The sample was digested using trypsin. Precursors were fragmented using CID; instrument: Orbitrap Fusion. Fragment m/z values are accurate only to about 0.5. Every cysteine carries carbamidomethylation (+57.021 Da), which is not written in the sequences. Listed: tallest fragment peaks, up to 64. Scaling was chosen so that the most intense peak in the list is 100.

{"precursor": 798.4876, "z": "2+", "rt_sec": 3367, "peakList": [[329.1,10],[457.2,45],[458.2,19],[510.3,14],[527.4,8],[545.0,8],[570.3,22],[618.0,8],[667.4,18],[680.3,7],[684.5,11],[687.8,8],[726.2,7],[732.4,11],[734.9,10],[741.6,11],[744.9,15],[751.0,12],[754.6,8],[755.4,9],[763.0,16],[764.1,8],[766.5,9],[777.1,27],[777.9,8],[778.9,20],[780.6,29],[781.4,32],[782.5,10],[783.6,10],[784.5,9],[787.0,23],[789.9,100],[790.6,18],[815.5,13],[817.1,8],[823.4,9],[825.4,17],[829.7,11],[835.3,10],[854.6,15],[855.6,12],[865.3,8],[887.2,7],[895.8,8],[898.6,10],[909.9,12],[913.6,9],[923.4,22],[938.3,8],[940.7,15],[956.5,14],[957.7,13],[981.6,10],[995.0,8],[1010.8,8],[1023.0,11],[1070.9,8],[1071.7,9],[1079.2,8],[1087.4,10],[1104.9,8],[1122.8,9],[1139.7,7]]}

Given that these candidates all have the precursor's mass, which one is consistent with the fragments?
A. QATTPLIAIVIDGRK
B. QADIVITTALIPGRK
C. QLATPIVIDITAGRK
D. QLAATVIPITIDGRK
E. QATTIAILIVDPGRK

B
Matching the b and y ions to the spectrum gives 3 for A, 10 for B, 1 for C, 1 for D and 5 for E.

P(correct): 99%
Peaks accounted for: y4+ at 457.2 | y5+ at 570.3 | y7+ at 754.6 | y9+ at 956.5 | b5+ at 527.4 | b7+ at 741.6 | b9+ at 913.6 | b11+ at 1139.7 | b5-NH3+ at 510.3 | b8-NH3+ at 825.4